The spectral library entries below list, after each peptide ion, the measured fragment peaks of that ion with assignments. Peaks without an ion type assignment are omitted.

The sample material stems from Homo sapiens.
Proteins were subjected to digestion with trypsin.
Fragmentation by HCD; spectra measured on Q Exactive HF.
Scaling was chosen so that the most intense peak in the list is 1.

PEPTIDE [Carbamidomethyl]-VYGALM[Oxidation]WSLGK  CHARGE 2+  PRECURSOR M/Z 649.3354
129.103  1.00 [a_1]; 130.087  0.03 [y_1-NH3]; 136.076  0.16 [Imm-Y]
147.113  0.05 [y_1]; 159.093  0.03 [Imm-W]; 186.125  0.01 [y_2-H2O]
204.135  0.07 [y_2]; 242.151  0.02 [GAL internal]; 261.128  0.01 [LM[Oxidation] internal]
292.167  0.28 [a_2]; 317.220  0.04 [y_3]; 320.164  0.02 [b_2]
334.123  0.01 [M[Oxidation]W internal]; 377.183  0.05 [b_3]; 389.186  0.02 [GALM[Oxidation] internal]
404.252  0.06 [y_4]; 448.221  0.03 [b_4]; 590.334  0.05 [y_5]
673.371  0.03 [y_6-CH4SO]; 737.372  0.03 [y_6]; 786.454  0.03 [y_7-CH4SO]
850.454  0.03 [y_7]; 857.494  0.02 [y_8-CH4SO]; 914.514  0.13 [y_9-CH4SO]
921.490  0.02 [y_8]; 978.512  0.11 [y_9]; 1077.579  0.06 [y_10-CH4SO]
1141.578  0.06 [y_10]
Est. probability: 0.90

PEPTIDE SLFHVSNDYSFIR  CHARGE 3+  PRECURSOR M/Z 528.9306
110.071  0.26 [Imm-H]; 120.081  0.40 [Imm-F]; 136.076  1.00 [Imm-Y]
158.093  0.03 [y_1-NH3]; 173.128  0.52 [a_2]; 175.119  0.26 [y_1]
201.123  0.13 [b_2]; 207.112  0.10 [SF-CO internal]; 209.139  0.07 [HV-CO internal]
223.108  0.02 [YS-CO internal]; 233.164  0.06 [LF-CO internal]; 235.107  0.08 [SF internal]
237.134  0.08 [HV internal]; 251.102  0.08 [YS internal]; 257.139  0.07 [FH-CO internal]
261.160  0.03 [LF internal]; 271.176  0.09 [y_2-NH3]; 285.134  0.26 [FH internal]
288.202  0.13 [y_2]; 380.160  0.02 [YSF-H2O internal]; 384.201  0.11 [FHV internal]
398.170  0.03 [YSF internal]; 418.245  0.03 [y_3-NH3]; 435.271  0.23 [y_3]
457.256  0.06 [a_4]; 485.251  0.14 [b_4]; 505.278  0.03 [y_4-NH3]
522.303  0.64 [y_4]; 556.324  0.05 [a_5]; 584.317  0.11 [b_5]
653.339  0.02 [b_6-H2O]; 685.365  0.15 [y_5]; 800.399  0.03 [y_6]
883.397  0.03 [b_8-NH3]; 900.420  0.11 [b_8]; 984.448  0.02 [y_8-NH3]
1001.468  0.06 [y_8]; 1100.530  0.06 [y_9]
Est. probability: 0.99

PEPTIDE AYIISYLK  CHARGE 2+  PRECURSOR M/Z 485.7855
129.103  0.11 [y_1-H2O]; 130.087  0.07 [y_1-NH3]; 136.076  1.00 [Imm-Y]
147.113  0.13 [y_1]; 173.130  0.01 [IS-CO internal]; 199.181  0.10 [II-CO internal]
201.124  0.03 [IS internal]; 207.114  0.68 [a_2]; 223.109  0.05 [SY-CO internal]
227.176  0.08 [II internal]; 235.109  0.24 [b_2]; 242.187  0.03 [y_2-H2O]
249.161  0.08 [YI-CO internal]; 251.104  0.08 [SY internal]; 260.198  0.14 [y_2]
277.156  0.03 [YI internal]; 296.198  0.05 [IIS-H2O internal]; 314.209  0.05 [IIS internal]
346.178  0.10 [ISY-H2O internal]; 348.193  0.02 [b_3]; 364.188  0.08 [ISY internal]
423.263  0.07 [y_3]; 477.272  0.04 [precursor-NH3++]; 510.294  0.17 [y_4]
605.367  0.01 [y_5-H2O]; 623.379  0.19 [y_5]; 736.463  0.20 [y_6]
899.528  0.02 [y_7]
Est. probability: 0.99

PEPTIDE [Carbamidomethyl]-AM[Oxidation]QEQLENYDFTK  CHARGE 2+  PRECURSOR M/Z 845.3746
101.072  1.00 [a_1]; 120.081  0.35 [Imm-F]; 129.103  0.28 [y_1-H2O]
130.087  0.19 [y_1-NH3]; 136.076  0.24 [Imm-Y]; 147.113  0.33 [y_1]
212.104  0.36 [b_2-CH4SO]; 230.114  0.10 [QE-CO internal]; 240.098  0.14 [QE-H2O internal]
248.106  0.13 [a_2]; 248.161  0.39 [y_2]; 258.110  0.34 [QE internal]
276.101  0.95 [b_2]; 278.113  0.10 [NY internal]; 279.098  0.09 [YD internal]
368.157  0.11 [QEQ-H2O internal]; 386.167  0.18 [QEQ internal]; 395.229  0.28 [y_3]
404.160  0.26 [b_3]; 469.204  0.10 [b_4-CH4SO]; 510.256  0.34 [y_4]
533.201  0.21 [b_4]; 661.260  0.11 [b_5]; 673.326  0.20 [y_5]
774.339  0.10 [b_6]; 787.366  0.35 [y_6]; 916.405  0.42 [y_7]
1029.491  0.33 [y_8]; 1140.523  0.19 [y_9-NH3]; 1157.550  0.23 [y_9]
1286.588  0.23 [y_10]; 1397.634  0.23 [y_11-NH3]; 1414.656  0.20 [y_11]
Est. probability: 0.85

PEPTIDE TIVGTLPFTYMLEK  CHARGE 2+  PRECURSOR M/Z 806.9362
120.081  0.05 [Imm-F]; 129.102  0.05 [y_1-H2O]; 130.086  0.03 [y_1-NH3]
136.075  0.11 [Imm-Y]; 147.112  0.06 [y_1]; 187.144  1.00 [a_2]
197.128  0.03 [b_2-H2O]; 215.139  0.52 [b_2]; 217.133  0.02 [PF-CO internal]
245.127  0.05 [PF internal]; 258.145  0.16 [y_2-H2O]; 276.155  0.05 [y_2]
314.206  0.05 [b_3]; 328.166  0.09 [PFT-H2O internal]; 346.177  0.09 [PFT internal]
353.217  0.08 [b_4-H2O]; 371.229  0.06 [b_4]; 389.237  0.03 [y_3]
396.159  0.02 [TYM internal]; 454.265  0.08 [b_5-H2O]; 509.243  0.09 [TYML internal]
514.760  0.02 [y_8++]; 520.279  0.08 [y_4]; 567.354  0.02 [b_6-H2O]
640.273  0.12 [PFTYM internal]; 683.340  0.07 [y_5]; 753.361  0.07 [PFTYML internal]
784.385  0.09 [y_6]; 829.476  0.02 [b_8]; 931.448  0.05 [y_7]
1010.494  0.02 [y_8-H2O]; 1028.511  0.63 [y_8]; 1141.587  0.08 [y_9]
1242.650  0.03 [y_10]; 1299.661  0.15 [y_11]; 1398.728  0.10 [y_12]
Est. probability: 0.99

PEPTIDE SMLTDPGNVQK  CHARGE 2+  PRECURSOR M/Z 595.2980
129.102  0.03 [y_1-H2O]; 130.086  0.02 [y_1-NH3]; 147.113  0.04 [y_1]
155.081  0.07 [PG internal]; 187.145  0.03 [LT-CO internal]; 191.085  0.66 [a_2]
197.128  0.02 [LT-H2O internal]; 215.140  0.03 [LT internal]; 219.080  0.63 [b_2]
257.160  0.04 [y_2-H2O]; 258.144  0.06 [y_2-NH3]; 269.124  0.15 [PGN internal]
275.171  0.11 [y_2]; 332.164  0.04 [b_3]; 368.194  0.12 [PGNV internal]
374.240  0.04 [y_3]; 496.253  0.06 [PGNVQ internal]; 545.304  0.04 [y_5]
625.327  0.07 [y_6-NH3]; 642.357  1.00 [y_6]; 757.383  0.11 [y_7]
858.425  0.18 [y_8]; 971.515  0.14 [y_9]
Est. probability: 0.99